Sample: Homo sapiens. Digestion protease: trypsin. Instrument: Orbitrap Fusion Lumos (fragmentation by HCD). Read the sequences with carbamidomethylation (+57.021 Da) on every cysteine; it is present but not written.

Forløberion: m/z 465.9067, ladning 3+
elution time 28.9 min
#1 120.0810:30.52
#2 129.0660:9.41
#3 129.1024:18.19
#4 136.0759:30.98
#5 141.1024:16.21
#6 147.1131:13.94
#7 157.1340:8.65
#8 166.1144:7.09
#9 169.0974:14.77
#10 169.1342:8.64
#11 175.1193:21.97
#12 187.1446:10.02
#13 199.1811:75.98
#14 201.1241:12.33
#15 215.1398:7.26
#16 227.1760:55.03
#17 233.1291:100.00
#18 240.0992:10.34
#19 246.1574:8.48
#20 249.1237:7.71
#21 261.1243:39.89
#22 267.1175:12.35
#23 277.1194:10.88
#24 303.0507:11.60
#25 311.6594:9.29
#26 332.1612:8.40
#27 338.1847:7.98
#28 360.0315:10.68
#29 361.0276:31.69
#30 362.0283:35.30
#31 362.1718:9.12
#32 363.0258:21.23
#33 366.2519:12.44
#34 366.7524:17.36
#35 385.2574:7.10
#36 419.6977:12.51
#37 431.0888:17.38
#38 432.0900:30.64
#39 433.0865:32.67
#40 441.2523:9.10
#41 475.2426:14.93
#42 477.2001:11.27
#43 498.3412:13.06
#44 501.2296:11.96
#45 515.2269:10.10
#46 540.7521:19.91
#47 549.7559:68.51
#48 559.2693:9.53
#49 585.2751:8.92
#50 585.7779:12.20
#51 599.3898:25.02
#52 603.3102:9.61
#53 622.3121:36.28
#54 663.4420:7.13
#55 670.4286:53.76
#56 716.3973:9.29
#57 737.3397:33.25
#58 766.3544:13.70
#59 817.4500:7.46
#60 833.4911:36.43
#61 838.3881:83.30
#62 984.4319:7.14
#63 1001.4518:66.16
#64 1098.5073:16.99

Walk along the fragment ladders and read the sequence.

The precursor is at m/z 465.9067, its charge is 3+, and its neutral mass is 1394.698 Da.

y ions: C-terminus first, starting mass water plus a proton (19.018):
y1 175.1193: +156.1015 = R
y2 338.1847: +163.0654 = Y
y3 475.2426: +137.0579 = H
y4 622.3121: +147.0695 = F
y5 737.3397: +115.0276 = D
y6 838.3881: +101.0484 = T
y7 1001.4518: +163.0637 = Y
y8 1098.5073: +97.0555 = P
Delta (MH+ - last y): 297.20 = a stretch of undetermined residues

Partial sequence: (297.20 Da)PYTDFHYR.

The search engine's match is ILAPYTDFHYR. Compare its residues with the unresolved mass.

Gap 297.20 -> ILA (297.205)
Peptide mass: 1394.698 Da (calculated).

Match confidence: high
Peak assignments:
  120.0810 F immonium
  136.0759 Y immonium
  141.1024 int. AP-CO
  169.0974 int. AP
  175.1193 y1
  199.1811 a2
  227.1760 b2
  233.1291 int. PY-CO
  261.1243 int. PY
  311.6594 y4++
  332.1612 int. APY
  338.1847 y2
  362.1718 int. PYT
  419.6977 y6++
  475.2426 y3
  477.2001 int. PYTD
  501.2296 y7++
  540.7521 y8-H2O++
  549.7559 y8++
  585.2751 y9++
  585.7779 y9++ M+1
  622.3121 y4
  737.3397 y5
  838.3881 y6
  984.4319 y7-NH3
  1001.4518 y7
  1098.5073 y8